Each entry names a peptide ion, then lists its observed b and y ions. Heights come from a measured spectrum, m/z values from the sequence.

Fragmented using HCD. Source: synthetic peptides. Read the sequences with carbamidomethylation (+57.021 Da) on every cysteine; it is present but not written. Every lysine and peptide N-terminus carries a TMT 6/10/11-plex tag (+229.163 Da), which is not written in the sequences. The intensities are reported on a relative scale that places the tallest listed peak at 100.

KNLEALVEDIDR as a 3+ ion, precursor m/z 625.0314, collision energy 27
175.119 70 y1
294.218 7 b1(2+)
351.239 8 b2(2+)
403.230 70 y3
407.781 23 b3(2+)
472.302 47 b4(2+)
507.821 36 b5(2+)
518.257 11 y4
564.363 39 b6(2+)
613.897 41 b7(2+)
647.299 13 y5
678.419 20 b8(2+)
735.932 100 b9(2+)
746.368 13 y6
792.474 9 b10(2+)
849.988 55 b11(2+)
930.489 8 y8
1059.532 8 y9

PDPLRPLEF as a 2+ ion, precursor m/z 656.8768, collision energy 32
166.086 3 y1
404.748 7 b5(2+)
442.250 73 b2
505.266 5 y4
509.816 2 b7(2+)
539.303 1 b3
574.337 15 b8(2+)
652.387 4 b4
661.367 1 y5
808.488 2 b5
871.504 100 y7
986.531 2 y8

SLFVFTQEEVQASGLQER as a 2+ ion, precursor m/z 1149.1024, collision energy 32
175.119 26 y1
304.162 7 y2
317.202 40 b1
430.286 62 b2
432.220 7 y3
577.355 93 b3
602.326 14 y5
676.423 100 b4
689.358 14 y6
760.395 20 y7
823.492 48 b5
888.453 23 y8
924.539 22 b6
987.522 20 y9
1052.598 11 b7
1116.564 23 y10
1181.640 14 b8
1245.607 16 y11
1310.683 17 b9
1373.666 14 y12
1409.751 7 b10
1474.713 21 y13
1537.810 5 b11
1621.782 16 y14
1720.850 10 y15

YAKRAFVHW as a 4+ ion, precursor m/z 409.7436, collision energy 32
205.097 32 y1
326.548 16 b4(3+)
342.156 13 y2
350.227 6 b5(3+)
393.234 10 b1
399.250 45 b6(3+)
411.268 14 b3(2+)
432.273 39 b7(3+)
477.959 100 b8(3+)
524.837 5 b5(2+)
598.371 39 b6(2+)
647.905 65 b7(2+)

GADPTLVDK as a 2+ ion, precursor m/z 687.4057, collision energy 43
287.192 13 b1
358.229 17 b2
376.276 49 y1
473.256 100 b3
491.303 16 y2
570.308 3 b4
590.371 10 y3
671.356 10 b5
703.455 5 y4
784.440 7 b6
804.503 3 y5
883.509 3 b7
901.556 16 y6
998.536 3 b8
1016.583 2 y7

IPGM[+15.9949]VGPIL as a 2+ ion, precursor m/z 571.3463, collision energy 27
132.102 1 y1
245.186 1 y2
342.239 19 y3
343.254 14 b1
399.260 9 y4
497.328 3 b3
498.329 3 y5
644.364 27 b4
645.364 6 y6
743.432 30 b5
799.438 6 y8
800.454 100 b6
1010.591 3 b8